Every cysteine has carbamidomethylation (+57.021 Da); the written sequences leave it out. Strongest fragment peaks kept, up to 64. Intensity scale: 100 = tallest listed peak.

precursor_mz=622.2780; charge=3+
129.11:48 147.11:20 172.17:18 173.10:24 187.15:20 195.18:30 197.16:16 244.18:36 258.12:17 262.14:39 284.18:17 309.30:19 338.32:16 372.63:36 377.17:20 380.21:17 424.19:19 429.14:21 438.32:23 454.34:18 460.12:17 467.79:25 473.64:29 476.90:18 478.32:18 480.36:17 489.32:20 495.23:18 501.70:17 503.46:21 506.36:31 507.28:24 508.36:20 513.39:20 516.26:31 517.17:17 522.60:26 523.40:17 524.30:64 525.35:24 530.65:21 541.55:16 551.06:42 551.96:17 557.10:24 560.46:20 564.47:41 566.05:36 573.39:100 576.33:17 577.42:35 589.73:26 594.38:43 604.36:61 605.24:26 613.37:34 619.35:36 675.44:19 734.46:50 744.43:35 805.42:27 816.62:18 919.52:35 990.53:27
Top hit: RHS(ph)DVSLANADLEDSR
Estimated probability: 95%
Other contenders: n/a
PTMs: phosphorylation on S3 | Calculated mass: 1863.8112 Da | Precursor mass error: +0.5 ppm | Matched intensity: 27% | Taxon: Homo sapiens | Observed mass: 1863.812 Da | Order not shown by the fragments: R1-D4, S6-L7, S15-R16
Ion assignments:
ion	m/z
y2	262.14
y3	377.17
y4	506.36
y5	619.35
y6	734.46
y7	805.42
y8	919.52
y9	990.53
b4	576.33
b5	675.44
b5(2+)	338.32
b7(2+)	438.32
b4-H3PO4	478.32
b5-H3PO4	577.42
a1	129.11
parent-H3PO4(3+)	589.73

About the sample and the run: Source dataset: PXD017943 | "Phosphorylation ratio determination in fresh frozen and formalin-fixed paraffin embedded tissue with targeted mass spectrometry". Origin (species): Homo sapiens. Sample conditions: material: fresh frozen brain tissue; clinical group: glioblastoma multiforme. The peptides were measured on Orbitrap Fusion Lumos. Low-resolution MS/MS; allow 0.5 m/z on fragment masses.